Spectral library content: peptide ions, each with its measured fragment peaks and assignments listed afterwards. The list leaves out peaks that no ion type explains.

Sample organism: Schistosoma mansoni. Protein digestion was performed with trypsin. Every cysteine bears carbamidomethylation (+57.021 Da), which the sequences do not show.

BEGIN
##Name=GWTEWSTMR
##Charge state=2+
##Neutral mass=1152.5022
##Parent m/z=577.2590
M/Z	I(rel)	annotation
102.055	8	imm. E
158.093	4	y1-17
159.092	20	imm. W
175.119	22	y1
203.103	8	TE-28 internal
213.087	5	TE-18 internal
216.113	40	a2
231.098	6	TE internal
244.108	36	b2
289.134	3	y2-17
306.160	4	y2
327.146	4	b3-18
345.157	3	b3
407.207	9	y3
494.240	38	y4
662.308	3	y5-18
663.299	3	y5-17
680.319	96	y5
791.352	5	y6-18
809.359	46	y6
892.397	5	y7-18
910.409	100	y7
END
ID confidence: 99%

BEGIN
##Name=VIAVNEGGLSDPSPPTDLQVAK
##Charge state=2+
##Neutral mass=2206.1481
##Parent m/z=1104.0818
M/Z	I(rel)	annotation
171.113	2	AV internal
185.092	1	PS internal
185.165	10	a2
213.160	15	b2
214.119	1	VN internal
216.098	1	NE-28 internal
218.150	2	y2
244.093	5	NE internal
284.196	24	b3
300.119	1	SDP internal
315.165	1	GGLS internal
317.218	2	y3
343.162	5	VNE internal
355.270	3	a4
358.136	3	NEGG internal
383.266	2	b4
411.188	9	PPTD internal
414.199	1	AVNE internal
428.251	2	y4-17
445.278	2	y4
480.284	2	b5-17
497.312	2	b5
558.361	7	y5
626.350	3	b6
652.332	6	PPTDLQ internal
871.492	4	y8
950.528	3	y9-18
968.541	74	y9
1055.576	3	y10
1134.608	4	y11-18
1152.625	100	y11
1267.650	13	y12
1354.684	19	y13
END
ID confidence: 99%